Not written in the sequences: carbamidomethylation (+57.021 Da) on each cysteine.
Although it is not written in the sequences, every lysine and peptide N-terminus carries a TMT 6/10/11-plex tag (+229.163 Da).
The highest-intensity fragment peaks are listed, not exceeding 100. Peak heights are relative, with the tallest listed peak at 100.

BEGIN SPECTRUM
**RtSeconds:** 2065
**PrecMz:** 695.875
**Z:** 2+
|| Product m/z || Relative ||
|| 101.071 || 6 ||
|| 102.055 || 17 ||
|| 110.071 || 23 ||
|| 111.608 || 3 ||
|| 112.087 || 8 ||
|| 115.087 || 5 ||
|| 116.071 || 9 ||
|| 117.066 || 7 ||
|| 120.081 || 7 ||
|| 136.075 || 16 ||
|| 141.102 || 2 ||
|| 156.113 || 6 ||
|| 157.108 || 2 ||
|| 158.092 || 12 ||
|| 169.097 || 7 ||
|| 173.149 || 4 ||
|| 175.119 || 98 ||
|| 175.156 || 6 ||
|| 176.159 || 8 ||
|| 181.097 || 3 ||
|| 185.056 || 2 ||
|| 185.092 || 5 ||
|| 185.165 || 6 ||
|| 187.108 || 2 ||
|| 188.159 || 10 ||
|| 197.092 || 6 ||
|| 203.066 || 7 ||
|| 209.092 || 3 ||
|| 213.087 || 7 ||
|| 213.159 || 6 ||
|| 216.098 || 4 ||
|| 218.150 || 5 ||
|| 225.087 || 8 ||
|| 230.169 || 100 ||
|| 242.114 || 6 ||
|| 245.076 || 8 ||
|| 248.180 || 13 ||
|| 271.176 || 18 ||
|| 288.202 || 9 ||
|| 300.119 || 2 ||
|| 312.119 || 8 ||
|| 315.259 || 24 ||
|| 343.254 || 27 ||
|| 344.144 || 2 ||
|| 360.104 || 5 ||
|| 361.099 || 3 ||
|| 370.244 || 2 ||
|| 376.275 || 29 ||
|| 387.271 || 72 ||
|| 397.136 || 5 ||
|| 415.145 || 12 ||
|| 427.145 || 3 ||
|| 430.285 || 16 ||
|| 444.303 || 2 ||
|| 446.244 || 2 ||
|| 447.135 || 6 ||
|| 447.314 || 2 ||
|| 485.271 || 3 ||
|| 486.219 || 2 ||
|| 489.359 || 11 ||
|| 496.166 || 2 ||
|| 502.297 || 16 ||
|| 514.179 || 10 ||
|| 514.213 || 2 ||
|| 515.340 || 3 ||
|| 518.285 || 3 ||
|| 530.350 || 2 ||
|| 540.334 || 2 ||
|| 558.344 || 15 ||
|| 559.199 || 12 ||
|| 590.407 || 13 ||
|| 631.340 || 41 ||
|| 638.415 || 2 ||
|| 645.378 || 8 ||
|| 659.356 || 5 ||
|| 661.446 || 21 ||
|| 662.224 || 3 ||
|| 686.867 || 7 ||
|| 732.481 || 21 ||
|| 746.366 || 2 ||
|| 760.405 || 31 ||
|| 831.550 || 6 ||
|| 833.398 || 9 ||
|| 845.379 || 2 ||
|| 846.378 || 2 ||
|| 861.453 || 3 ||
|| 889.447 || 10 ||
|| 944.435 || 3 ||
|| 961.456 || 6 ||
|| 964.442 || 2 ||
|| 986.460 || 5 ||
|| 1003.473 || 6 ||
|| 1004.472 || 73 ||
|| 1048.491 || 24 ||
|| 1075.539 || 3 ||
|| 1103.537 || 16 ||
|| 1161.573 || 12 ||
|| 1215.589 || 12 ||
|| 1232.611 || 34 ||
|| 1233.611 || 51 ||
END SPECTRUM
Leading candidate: LSQSDEDVIR
Certainty: 0.99
Other candidates: nothing close
Modified residues: only the fixed ones; Theoretical neutral mass: 1389.7303 Da; Share of listed intensity explained: 61%; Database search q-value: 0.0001; Organism: Homo sapiens; Order taken from the database: none
Identified fragments: 230.169 intact tag; 175.119 y1; 1004.472 b7; 387.271 y3; 631.340 y5; 760.405 b5; 343.254 b1; 1048.491 y9; 315.259 a1; 271.176 y2-NH3; 102.055 immonium E; 430.285 b2; 1103.537 b8; 502.297 y4; 558.344 b3; 158.092 y1-NH3; 889.447 b6; 288.202 y2; 833.398 y7; 112.087 immonium R-NH3; 245.076 internal DE; 645.378 b4; 686.867 parent-H2O^2; 203.066 internal SD; 101.071 immonium Q; 213.159 internal VI; 185.165 internal VI-CO; 447.135 internal SDED; 961.456 y8; 360.104 internal DED; 986.460 b7-H2O; 216.098 internal SQ; 1075.539 a8; 944.435 y8-NH3; 485.271 y4-NH3; 861.453 a6; 530.350 a3; 370.244 y3-NH3; 746.366 y6; 540.334 b3-H2O; 157.108 y1-H2O; 185.056 internal SD-H2O; 344.144 internal EDV

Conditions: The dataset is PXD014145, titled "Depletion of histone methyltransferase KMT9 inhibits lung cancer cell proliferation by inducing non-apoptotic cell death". The sample was obtained from Homo sapiens. Protease for the digest: trypsin. MS2 spectra: HCD, acquired on Q Exactive.